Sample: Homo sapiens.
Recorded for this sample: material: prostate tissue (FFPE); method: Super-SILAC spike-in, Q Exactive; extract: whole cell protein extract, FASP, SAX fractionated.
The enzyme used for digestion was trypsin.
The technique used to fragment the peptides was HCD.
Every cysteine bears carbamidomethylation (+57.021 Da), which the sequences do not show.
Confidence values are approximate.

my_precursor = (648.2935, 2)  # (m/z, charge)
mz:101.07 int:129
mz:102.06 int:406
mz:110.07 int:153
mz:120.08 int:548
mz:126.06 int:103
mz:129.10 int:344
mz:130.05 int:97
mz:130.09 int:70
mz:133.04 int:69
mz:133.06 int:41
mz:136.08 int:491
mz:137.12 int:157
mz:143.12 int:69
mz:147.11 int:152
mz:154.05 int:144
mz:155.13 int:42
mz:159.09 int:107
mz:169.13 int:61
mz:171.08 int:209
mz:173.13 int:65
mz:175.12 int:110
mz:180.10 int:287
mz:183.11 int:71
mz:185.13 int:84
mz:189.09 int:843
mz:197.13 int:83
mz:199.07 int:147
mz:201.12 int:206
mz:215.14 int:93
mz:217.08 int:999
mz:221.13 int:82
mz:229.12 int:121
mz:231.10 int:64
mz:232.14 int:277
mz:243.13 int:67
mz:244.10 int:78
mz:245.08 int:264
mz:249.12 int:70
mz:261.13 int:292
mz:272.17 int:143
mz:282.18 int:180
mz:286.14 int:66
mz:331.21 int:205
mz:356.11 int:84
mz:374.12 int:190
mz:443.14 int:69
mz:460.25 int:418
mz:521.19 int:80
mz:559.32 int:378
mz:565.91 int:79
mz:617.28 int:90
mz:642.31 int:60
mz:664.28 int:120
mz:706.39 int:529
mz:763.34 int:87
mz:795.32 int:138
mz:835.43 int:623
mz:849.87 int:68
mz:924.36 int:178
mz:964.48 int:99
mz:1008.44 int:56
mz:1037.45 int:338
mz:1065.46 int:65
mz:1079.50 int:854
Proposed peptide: SEN(deam)EEFVEVGR
Match confidence: 0.99
Other contenders: none in contention
Modifications: deamidation on N3
Annotation:
102.06 → immonium E
120.08 → immonium F
175.12 → y1
189.09 → a2
199.07 → b2-H2O
201.12 → int. VE-CO
217.08 → b2
229.12 → int. VE
232.14 → y2
245.08 → int. EN(deam)
286.14 → int. EVG
331.21 → y3
356.11 → int. EN(deam)E-H2O
374.12 → int. EN(deam)E
443.14 → b4-H2O
460.25 → y4
521.19 → int. N(deam)EEF
559.32 → y5
706.39 → y6
835.43 → y7
964.48 → y8
1079.50 → y9